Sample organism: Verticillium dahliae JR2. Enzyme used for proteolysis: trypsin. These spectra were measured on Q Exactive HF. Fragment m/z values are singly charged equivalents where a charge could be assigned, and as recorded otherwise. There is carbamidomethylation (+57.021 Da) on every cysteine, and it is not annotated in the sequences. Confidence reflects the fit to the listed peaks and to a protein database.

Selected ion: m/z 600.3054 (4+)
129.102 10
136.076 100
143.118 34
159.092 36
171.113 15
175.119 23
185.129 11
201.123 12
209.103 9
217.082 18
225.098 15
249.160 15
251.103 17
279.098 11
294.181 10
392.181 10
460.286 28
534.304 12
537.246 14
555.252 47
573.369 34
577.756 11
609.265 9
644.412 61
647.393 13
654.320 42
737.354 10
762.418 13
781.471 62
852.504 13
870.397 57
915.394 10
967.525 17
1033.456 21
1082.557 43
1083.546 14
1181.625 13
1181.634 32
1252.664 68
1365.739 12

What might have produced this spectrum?
1. HSSVSGVTDYLAVDDAHAITLAR [0.99]

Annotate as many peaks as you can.
136.076  immonium Y
143.118  int. AV-CO
171.113  int. AV
175.119  y(1)
185.129  int. LA
201.123  int. VT
209.103  int. AH
217.082  int. TD
225.098  b(2)
251.103  int. DY-CO
279.098  int. DY
392.181  int. DYL
460.286  y(4)
537.246  b(6)-H2O
555.252  b(6)
573.369  y(5)
644.412  y(6)
654.320  b(7)
737.354  b(8)-H2O
781.471  y(7)
852.504  y(8)
870.397  b(9)
967.525  y(9)
1033.456  b(10)
1082.557  y(10)
1181.625  y(11)
1252.664  y(12)
1365.739  y(13)

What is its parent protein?
methylcrotonoyl-CoA carboxylase (BJF96_g7895, A0AA44WDG7), residues 317 to 339 (shared; other genes: 1).

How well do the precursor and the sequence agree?
Using the theoretical m/z of 600.3054, one obtains an error of 0.0 ppm.

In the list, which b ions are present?
b2, b6, b7, b9 and b10.

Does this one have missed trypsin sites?
None.